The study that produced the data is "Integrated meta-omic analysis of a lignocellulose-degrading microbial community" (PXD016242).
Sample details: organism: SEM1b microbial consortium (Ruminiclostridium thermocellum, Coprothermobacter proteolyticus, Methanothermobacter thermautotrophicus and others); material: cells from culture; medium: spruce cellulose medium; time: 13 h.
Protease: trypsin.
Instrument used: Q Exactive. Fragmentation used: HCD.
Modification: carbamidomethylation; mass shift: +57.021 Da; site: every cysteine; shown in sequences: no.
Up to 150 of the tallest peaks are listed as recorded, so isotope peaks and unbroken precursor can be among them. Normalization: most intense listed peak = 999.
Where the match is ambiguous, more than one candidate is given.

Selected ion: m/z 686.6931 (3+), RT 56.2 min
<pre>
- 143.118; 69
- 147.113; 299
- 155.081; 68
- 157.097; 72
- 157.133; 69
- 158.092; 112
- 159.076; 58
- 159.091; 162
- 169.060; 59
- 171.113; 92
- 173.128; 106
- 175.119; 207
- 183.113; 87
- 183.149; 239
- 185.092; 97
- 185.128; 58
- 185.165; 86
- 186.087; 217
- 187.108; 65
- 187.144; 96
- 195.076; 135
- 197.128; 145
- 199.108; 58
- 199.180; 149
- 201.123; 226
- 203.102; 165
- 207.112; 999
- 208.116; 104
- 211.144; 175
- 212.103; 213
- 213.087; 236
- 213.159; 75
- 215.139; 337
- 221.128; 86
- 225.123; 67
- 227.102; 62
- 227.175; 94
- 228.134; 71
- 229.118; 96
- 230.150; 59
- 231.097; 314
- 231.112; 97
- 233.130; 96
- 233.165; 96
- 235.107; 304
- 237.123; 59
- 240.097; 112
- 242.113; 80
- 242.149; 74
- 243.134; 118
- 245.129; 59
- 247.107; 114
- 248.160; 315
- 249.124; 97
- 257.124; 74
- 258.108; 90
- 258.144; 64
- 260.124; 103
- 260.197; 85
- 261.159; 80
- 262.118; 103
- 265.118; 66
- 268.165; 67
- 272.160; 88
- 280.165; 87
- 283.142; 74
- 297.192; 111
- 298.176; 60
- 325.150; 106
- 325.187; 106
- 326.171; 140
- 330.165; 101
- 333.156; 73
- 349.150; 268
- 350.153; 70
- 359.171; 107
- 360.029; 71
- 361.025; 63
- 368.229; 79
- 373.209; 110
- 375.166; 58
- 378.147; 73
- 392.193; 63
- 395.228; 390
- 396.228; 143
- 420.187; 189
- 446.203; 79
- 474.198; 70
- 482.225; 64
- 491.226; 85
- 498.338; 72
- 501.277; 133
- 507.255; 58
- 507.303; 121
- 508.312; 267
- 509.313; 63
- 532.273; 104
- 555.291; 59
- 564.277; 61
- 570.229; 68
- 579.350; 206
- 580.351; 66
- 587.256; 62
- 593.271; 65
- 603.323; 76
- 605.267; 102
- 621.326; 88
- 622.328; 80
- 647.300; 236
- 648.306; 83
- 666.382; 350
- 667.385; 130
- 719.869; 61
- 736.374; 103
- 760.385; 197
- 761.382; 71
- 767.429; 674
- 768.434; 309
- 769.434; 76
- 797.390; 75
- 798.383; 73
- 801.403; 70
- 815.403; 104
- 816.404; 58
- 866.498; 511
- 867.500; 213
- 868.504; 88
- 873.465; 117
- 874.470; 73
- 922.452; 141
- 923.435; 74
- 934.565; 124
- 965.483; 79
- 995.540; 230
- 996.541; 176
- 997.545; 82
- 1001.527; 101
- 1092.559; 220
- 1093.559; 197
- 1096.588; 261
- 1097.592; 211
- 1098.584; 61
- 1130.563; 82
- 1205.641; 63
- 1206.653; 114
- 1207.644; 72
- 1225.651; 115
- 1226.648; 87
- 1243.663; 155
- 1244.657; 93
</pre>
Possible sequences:
1) SFNAAGGPLFTEVTSALFTK, high, 99%
Modified residues: none; Bond coverage: 16 of 19
Peak annotations:
* 147.113 = y1
* 155.081 = internal GP
* 157.133 = internal AL-CO
* 158.092 = internal NA-CO
* 159.076 = internal SA
* 173.128 = internal VT-CO
* 183.113 = internal VT-H2O
* 183.149 = internal PL-CO
* 185.128 = internal AL
* 186.087 = internal NA
* 201.123 = internal VT
* 203.102 = internal TE-CO
* 207.112 = a2
* 208.116 = a2 iso1
* 211.144 = internal PL
* 212.103 = internal GGP
* 213.087 = internal TE-H2O
* 221.128 = internal FT-CO
* 229.118 = internal EV
* 230.150 = y2-H2O
* 231.097 = internal TE
* 231.112 = internal FT-H2O
* 233.165 = internal LF-CO
* 235.107 = b2
* 242.113 = internal TSA-H2O
* 248.160 = y2
* 249.124 = internal FT
* 257.124 = internal NAA
* 260.124 = internal TSA
* 261.159 = internal LF
* 262.118 = internal FN
* 268.165 = internal GPL
* 272.160 = internal SAL
* 283.142 = internal AGGP
* 325.187 = internal GGPL
* 330.165 = internal TEV
* 333.156 = internal FNA
* 349.150 = b3
* 350.153 = b3 iso1
* 373.209 = internal TSAL
* 392.193 = a4
* 395.228 = y3
* 396.228 = y3 iso1
* 420.187 = b4
* 474.198 = b5-NH3
* 491.226 = b5
* 508.312 = y4
* 509.313 = y4 iso1
* 579.350 = y5
* 580.351 = y5 iso1
* 587.256 = b7-H2O
* 605.267 = b7
* 666.382 = y6
* 667.385 = y6 iso1
* 767.429 = y7
* 768.434 = y7 iso1
* 769.434 = y7 iso2
* 797.390 = b9-H2O
* 798.383 = b9-NH3
* 815.403 = b9
* 816.404 = b9 iso1
* 866.498 = y8
* 867.500 = y8 iso1
* 868.504 = y8 iso2
* 995.540 = y9
* 996.541 = y9 iso1
* 997.545 = y9 iso2
* 1096.588 = y10
* 1097.592 = y10 iso1
* 1225.651 = y11-H2O
* 1226.648 = y11-H2O iso1
* 1243.663 = y11
* 1244.657 = y11 iso1